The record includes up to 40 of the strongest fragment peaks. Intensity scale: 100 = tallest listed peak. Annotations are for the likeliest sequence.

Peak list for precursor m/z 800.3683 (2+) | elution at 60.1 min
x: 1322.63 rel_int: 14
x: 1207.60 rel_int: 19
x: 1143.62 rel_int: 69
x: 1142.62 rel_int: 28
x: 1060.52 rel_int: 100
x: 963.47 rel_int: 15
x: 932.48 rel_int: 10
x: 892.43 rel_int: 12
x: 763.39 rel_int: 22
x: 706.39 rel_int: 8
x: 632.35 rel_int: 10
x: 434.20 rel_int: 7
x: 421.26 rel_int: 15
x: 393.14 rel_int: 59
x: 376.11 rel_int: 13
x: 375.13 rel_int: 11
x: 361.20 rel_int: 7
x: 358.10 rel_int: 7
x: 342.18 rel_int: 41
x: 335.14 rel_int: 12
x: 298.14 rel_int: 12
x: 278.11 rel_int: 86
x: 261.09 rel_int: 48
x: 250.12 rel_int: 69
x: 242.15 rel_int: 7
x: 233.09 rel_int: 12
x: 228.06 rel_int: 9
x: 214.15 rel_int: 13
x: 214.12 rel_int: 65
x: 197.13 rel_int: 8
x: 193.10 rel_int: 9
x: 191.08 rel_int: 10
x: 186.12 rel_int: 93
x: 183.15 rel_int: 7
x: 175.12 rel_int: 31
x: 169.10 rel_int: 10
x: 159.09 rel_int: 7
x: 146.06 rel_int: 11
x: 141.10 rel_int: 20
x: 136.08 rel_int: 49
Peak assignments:
175.12	y1
361.20	y2
632.35	y5
763.39	y6
892.43	y7
963.47	y8
1060.52	y9
1207.60	y10
1322.63	y11
278.11	b2
393.14	b3
261.09	b2-17
375.13	b3-18
376.11	b3-17
250.12	a2
141.10	int. PA-28
169.10	int. PA
298.14	int. PAE
136.08	immonium Y
159.09	immonium W
Potential peptides:
1) NYDFPAEMTGLWR (confident, 99%)
Calculated monoisotopic mass: 1598.7188 Da; Precursor error: +2.1 ppm; Intensity explained: 58%; Bond coverage: 9 of 12; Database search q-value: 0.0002; Source protein: Chloride intracellular channel protein (CLIC5, A0A3Q2H2M2); Residues: 365-377; Species: Equus caballus; Precursor neutral mass: 1598.722 Da; Order taken from the database: N1-Y2, T9-L11

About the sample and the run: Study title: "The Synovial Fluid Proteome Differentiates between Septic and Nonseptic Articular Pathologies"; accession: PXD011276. The biological source of the sample is Equus caballus. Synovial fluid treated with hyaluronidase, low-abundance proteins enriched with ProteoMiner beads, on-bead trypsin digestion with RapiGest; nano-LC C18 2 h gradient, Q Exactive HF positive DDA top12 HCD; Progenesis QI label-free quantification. Recorded for this sample: material: synovial fluid; health: healthy; collection: post mortem, abattoir; extract: ProteoMiner low-abundance protein enrichment, on-bead tryptic digest. Digestion enzyme: trypsin.